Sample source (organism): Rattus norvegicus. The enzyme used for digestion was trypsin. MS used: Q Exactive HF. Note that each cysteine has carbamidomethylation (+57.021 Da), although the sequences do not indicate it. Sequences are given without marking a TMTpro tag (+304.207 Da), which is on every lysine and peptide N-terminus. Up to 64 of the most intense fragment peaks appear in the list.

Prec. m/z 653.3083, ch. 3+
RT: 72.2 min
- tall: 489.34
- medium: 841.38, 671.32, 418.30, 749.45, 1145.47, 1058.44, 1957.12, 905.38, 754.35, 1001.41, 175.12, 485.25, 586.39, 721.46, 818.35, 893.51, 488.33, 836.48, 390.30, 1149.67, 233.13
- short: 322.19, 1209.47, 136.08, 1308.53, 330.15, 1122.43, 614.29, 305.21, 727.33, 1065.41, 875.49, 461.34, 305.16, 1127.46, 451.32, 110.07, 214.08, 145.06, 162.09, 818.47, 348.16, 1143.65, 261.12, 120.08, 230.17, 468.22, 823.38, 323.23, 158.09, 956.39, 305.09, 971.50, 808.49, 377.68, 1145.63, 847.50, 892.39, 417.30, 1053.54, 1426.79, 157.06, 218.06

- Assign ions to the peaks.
  175.12: y1+, 322.19: y2+, 485.25: y3+, 614.29: y4+, 671.32: y5+, 818.35: y6+, 905.38: y7+, 1065.41: y8+, 1122.43: y9+, 1209.47: y10+, 418.30: b1+, 489.34: b2+, 586.39: b3+, 749.45: b4+, 836.48: b5+, 893.51: b6+, 1053.54: b7+, 158.09: y1-NH3+, 305.16: y2-NH3+, 468.22: y3-NH3+, 754.35: y6-CH4SO+, 841.38: y7-CH4SO+, 1001.41: y8-CH4SO+, 1058.44: y9-CH4SO+, 1145.47: y10-CH4SO+, 1308.53: y11-CH4SO+, 818.47: b5-H2O+, 875.49: b6-H2O+, 390.30: a1+, 461.34: a2+, 721.46: a4+, 808.49: a5+, 145.06: int(SG), 218.06: int(GC), 233.13: int(PY-CO), 261.12: int(PY), 305.09: int(SGC), 330.15: int(PYS-H2O), 348.16: int(PYS), 120.08: immonium F, 136.08: immonium Y, 305.21: cleaved tag

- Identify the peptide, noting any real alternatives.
  LAPYSGCSM(ox)GEYFR
Conf.: 99%

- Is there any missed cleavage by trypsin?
  It has none.

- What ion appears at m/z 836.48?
  The peak at m/z 836.48 is assigned to b5+, which represents the first 5 residues (LAPYS), charge 1+.

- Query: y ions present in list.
  y1, y2, y3, y4, y5, y6, y7, y8, y9 and y10.

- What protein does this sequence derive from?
  ATP synthase F(1) complex subunit alpha, mitochondrial (Atp5f1a, P15999), residues 288 to 301; it is shared, with other genes numbering 1.